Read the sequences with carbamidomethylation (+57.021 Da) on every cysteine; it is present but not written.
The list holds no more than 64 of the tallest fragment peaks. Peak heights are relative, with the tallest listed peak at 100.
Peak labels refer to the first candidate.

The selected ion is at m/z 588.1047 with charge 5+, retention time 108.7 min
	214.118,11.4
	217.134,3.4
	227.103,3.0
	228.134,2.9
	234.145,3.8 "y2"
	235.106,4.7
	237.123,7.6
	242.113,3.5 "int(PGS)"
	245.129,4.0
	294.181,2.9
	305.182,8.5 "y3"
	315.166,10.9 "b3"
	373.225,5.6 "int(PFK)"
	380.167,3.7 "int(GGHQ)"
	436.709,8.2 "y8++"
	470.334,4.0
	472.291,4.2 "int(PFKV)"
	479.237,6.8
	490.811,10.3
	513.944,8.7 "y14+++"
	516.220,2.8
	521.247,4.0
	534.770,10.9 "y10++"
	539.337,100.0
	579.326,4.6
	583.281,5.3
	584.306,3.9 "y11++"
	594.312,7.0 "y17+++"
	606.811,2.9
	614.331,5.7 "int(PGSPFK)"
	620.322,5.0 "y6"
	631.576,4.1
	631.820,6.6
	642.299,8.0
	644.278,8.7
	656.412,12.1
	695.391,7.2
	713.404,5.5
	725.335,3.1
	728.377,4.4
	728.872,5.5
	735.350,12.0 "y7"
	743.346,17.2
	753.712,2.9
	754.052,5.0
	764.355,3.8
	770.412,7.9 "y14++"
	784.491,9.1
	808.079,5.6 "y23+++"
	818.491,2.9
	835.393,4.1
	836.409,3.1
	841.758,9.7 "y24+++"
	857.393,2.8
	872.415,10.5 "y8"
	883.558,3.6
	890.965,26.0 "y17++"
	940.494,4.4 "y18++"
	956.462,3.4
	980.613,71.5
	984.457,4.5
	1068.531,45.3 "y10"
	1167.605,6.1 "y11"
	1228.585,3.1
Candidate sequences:
1. SLNVTYGGHQVPGSPFKVPVHDVTDASK, 99%
Precursor mass error: +1.5 ppm; Bond coverage: 13 of 27; Protein: Filamin-A (FLNA, P21333); Measured neutral mass: 2935.487 Da; Order taken from the database: S1-N3, Y6-Q10, P12-S14, P15-K17, P19-V20, V23-D25, S27-K28

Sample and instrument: The sample was prepared from Homo sapiens. Sample conditions: material: saphenous vein tissue; clinical group: normal saphenous vein; extract: 4 M guanidine hydrochloride extract. Fragmentation technique: HCD.